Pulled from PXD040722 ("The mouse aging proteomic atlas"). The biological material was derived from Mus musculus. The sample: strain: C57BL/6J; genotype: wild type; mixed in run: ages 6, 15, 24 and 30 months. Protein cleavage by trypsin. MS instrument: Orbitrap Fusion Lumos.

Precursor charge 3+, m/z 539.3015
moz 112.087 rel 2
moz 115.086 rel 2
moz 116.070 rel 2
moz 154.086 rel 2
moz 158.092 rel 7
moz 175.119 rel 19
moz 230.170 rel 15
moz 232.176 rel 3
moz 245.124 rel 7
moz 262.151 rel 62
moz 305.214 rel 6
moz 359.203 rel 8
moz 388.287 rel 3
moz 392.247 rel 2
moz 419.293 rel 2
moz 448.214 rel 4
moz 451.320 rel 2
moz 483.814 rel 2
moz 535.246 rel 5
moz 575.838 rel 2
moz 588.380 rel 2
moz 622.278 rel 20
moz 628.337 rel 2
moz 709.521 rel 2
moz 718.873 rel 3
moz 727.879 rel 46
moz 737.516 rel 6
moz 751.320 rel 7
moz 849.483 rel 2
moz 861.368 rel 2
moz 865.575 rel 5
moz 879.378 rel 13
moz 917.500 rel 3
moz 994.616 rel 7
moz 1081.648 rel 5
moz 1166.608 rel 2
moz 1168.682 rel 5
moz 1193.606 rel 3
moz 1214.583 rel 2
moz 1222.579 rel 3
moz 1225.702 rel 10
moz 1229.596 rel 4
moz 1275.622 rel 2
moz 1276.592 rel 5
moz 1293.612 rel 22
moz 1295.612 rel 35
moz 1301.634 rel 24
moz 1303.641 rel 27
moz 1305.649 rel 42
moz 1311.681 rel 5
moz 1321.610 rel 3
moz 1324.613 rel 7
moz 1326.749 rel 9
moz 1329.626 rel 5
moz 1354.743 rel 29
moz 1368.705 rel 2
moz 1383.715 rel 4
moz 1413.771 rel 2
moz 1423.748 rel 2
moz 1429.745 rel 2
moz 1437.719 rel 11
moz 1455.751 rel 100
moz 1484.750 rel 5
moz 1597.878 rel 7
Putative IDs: {"[+304.2071]-K[+304.2071]QESSGESR": "99%"}
Theoretical neutral mass: 1614.8822 Da
Precursor error: +0.3 ppm
Share of listed intensity explained: 35%
Bond coverage: 8 of 8
Source protein: Eukaryotic translation initiation factor 3 subunit C (Eif3c, Q8R1B4)
Location: 200-208
Precursor neutral mass: 1614.883 Da
Matched peaks:
  262.151 y2
  1354.743 b7
  622.278 y6
  175.119 y1
  879.378 y8
  1225.702 b6
  1326.749 a7
  245.124 y2-NH3
  751.320 y7
  994.616 b3
  158.092 y1-NH3
  737.516 b1
  305.214 whole tag
  1081.648 b4
  865.575 b2
  535.246 y5
  1168.682 b5
  448.214 y4
  112.087 R-NH3 immonium
  709.521 a1
  575.838 b5-H2O++
  861.368 y8-H2O